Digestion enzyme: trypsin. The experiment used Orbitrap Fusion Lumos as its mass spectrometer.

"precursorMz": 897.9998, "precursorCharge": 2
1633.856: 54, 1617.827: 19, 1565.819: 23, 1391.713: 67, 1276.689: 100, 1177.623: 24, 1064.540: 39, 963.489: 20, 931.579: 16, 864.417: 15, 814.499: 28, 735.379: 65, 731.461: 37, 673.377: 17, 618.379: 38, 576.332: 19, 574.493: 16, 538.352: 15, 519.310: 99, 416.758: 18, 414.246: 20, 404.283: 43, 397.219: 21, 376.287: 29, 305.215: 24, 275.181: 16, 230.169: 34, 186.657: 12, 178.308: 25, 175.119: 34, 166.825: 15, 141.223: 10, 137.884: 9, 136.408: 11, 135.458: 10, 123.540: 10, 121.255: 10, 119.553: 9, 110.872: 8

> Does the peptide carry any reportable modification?
Yes. Modification entry: a TMTpro tag on the N-terminus.

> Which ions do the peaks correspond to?
- y1 +R, 175.119
- y4 +PAA, 414.246
- y7 +SFS, 735.379
- y8 +E, 864.417
- y9 +V, 963.489
- y10 +T, 1064.540
- y11 +L, 1177.623
- y12 +V, 1276.689
- y13 +D, 1391.713
- b1 +[TMTpro]-V, 404.283
- b2 +D, 519.310
- b3 +V, 618.379
- b4 +L, 731.461
- b6 +TV, 931.579
- y4-NH3, 397.219
- b5-H2O, 814.499
- a1, 376.287
- intact tag, 305.215

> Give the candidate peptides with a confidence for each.
[TMTpro]-VDVLTVESFSPAAR
Conf.: confident